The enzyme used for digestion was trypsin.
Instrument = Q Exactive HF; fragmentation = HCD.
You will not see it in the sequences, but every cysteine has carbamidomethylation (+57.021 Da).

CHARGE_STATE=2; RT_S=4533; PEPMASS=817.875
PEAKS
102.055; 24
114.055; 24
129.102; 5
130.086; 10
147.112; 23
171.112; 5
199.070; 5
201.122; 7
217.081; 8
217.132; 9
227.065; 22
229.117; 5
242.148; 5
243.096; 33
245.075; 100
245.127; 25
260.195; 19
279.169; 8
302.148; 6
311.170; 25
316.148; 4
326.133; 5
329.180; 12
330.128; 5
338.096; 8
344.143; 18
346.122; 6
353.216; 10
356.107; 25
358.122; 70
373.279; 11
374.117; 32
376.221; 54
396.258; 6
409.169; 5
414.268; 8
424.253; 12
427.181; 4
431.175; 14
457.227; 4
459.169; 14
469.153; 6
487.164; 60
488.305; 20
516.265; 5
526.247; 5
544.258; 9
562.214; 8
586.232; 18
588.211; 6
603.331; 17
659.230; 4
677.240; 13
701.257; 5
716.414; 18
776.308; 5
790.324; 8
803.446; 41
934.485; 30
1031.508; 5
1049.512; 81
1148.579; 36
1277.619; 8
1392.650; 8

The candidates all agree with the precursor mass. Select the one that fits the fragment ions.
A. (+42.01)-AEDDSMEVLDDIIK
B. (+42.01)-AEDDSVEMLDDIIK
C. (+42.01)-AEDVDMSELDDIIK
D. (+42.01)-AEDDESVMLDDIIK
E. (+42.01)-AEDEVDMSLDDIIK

E

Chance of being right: 0.99
Assigned peaks: immonium E 102.06, b1 114.06, y1-H2O 129.10, y1-NH3 130.09, y1 147.11, internal SL 201.12, internal ED-CO 217.08, internal ED-H2O 227.07, internal EV 229.12, b2 243.10, internal ED 245.08, y2 260.20, internal SLD 316.15, internal DEV-H2O 326.13, a3 330.13, internal DEV 344.14, internal EDE-H2O 356.11, b3 358.12, y3 373.28, internal EDE 374.12, internal SLDD 431.18, internal LDDI 457.23, a4 459.17, b4-H2O 469.15, b4 487.16, y4 488.31, b5 586.23, y5 603.33, b6 701.26, y6 716.41, y7 803.45, y8 934.49, y9-H2O 1031.51, y9 1049.51, y10 1148.58, y11 1277.62, y12 1392.65